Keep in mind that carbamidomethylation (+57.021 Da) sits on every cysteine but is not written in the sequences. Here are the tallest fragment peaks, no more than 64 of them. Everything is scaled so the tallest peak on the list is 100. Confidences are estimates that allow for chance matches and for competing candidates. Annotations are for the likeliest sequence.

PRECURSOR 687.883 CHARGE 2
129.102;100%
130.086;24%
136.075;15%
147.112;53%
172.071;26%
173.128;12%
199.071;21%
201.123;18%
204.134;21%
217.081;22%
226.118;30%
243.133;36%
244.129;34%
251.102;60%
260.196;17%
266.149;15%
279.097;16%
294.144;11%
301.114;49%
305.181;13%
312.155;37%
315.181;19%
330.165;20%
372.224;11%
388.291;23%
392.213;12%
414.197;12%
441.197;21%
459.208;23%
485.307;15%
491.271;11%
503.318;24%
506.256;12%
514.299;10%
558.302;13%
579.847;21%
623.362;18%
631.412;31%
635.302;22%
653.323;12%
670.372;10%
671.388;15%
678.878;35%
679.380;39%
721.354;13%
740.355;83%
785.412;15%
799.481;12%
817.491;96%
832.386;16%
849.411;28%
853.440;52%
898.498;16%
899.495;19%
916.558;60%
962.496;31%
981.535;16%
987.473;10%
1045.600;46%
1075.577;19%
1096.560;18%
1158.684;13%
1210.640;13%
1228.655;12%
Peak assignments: 147.112 = y1; 260.196 = y2; 388.291 = y3; 503.318 = y4; 631.412 = y5; 817.491 = y6; 916.558 = y7; 1045.600 = y8; 1158.684 = y9; 579.847 = y9²⁺; 623.362 = y10²⁺; 217.081 = b2; 330.165 = b3; 459.208 = b4; 987.473 = b8; 1228.655 = b10; 129.102 = y1-H2O; 130.086 = y1-NH3; 485.307 = y4-H2O; 799.481 = y6-H2O; 514.299 = y8-H2O²⁺; 199.071 = b2-H2O; 312.155 = b3-H2O; 441.197 = b4-H2O; 1210.640 = b10-H2O; 678.878 = prec-H2O²⁺; 173.128 = int(SL-CO); 201.123 = int(SL); 243.133 = int(LE); 244.129 = int(KD); 315.181 = int(WK); 372.224 = int(KDK); 558.302 = int(WKDK); 679.380 = prec-H2O²⁺ 13C
What it could be:
1. ESLEVWKDKLK, 0.99
Chemical formula: C63H103N15O19 | Monoisotopic mass: 1373.7555 Da | Explained intensity: 58% | Backbone bonds with an ion: 10 of 10 | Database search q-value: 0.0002 | Species: Flavobacterium johnsoniae | Precursor neutral mass: 1373.751 Da | Order not shown by the fragments: none
Likely also present: DYDKISFNSTGK, 2+, precursor 687.83. Ions: 204.134 = y2; 279.097 = b2; 305.181 = y3; 392.213 = y4; 506.256 = y5; 635.302 = b5; 653.323 = y6; 740.355 = y7; 853.440 = y8; 981.535 = y9; 1096.560 = y10

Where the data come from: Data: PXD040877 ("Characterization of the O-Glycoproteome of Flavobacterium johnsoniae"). Derived from Flavobacterium johnsoniae UW101. Recorded for this sample: strain: UW101; extract: SDS-PAGE gel bands, trypsin digest. Cleavage enzyme: trypsin. Acquired on Orbitrap Fusion Lumos.